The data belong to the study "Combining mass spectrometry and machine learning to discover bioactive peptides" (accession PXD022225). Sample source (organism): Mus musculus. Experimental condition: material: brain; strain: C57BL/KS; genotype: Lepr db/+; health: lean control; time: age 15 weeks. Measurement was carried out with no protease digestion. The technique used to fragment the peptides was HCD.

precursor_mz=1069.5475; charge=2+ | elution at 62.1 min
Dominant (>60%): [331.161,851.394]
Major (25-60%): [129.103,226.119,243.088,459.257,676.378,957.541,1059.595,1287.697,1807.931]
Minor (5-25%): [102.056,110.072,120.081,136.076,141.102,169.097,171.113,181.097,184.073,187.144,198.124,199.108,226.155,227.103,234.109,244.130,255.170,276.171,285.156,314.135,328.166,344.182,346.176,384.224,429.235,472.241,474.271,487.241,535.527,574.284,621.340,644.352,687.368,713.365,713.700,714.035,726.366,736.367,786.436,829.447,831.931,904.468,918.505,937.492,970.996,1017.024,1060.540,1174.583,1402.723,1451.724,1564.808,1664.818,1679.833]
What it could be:
  PTFKFDDPKFEVIDKPQS, probability 99%
Theoretical neutral mass: 2137.0732 Da
Precursor error: +3.4 ppm
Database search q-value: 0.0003
From protein: ATP synthase peripheral stalk subunit F6, mitochondrial (Atp5pf, P97450)
Protein positions: 91-108
Order not shown by the fragments: P1-T2, P8-E11
Fragment ions: 102.056 (imm E), 120.081 (imm F), 171.113 (a2+), 181.097 (b2-H2O+), 198.124 (int(PQ-CO)), 199.108 (b2+), 226.119 (int(PQ)), 226.155 (int(PK)), 234.109 (y2+), 244.130 (int(DK)), 276.171 (int(FK)), 314.135 (y3-NH3+), 328.166 (b3-H2O+), 331.161 (y3+), 346.176 (b3+), 459.257 (y4+), 474.271 (b4+), 574.284 (y5+), 621.340 (b5+), 644.352 (y11++), 687.368 (y6+), 726.366 (b12++), 736.367 (b6+), 786.436 (y7+), 851.394 (b7+), 904.468 (b15++), 1017.024 (b17++), 1060.540 (parent-H2O++), 1287.697 (y11+), 1402.723 (y12+), 1451.724 (b12+), 1564.808 (b13+), 1664.818 (y14+), 1679.833 (b14+), 1807.931 (b15+)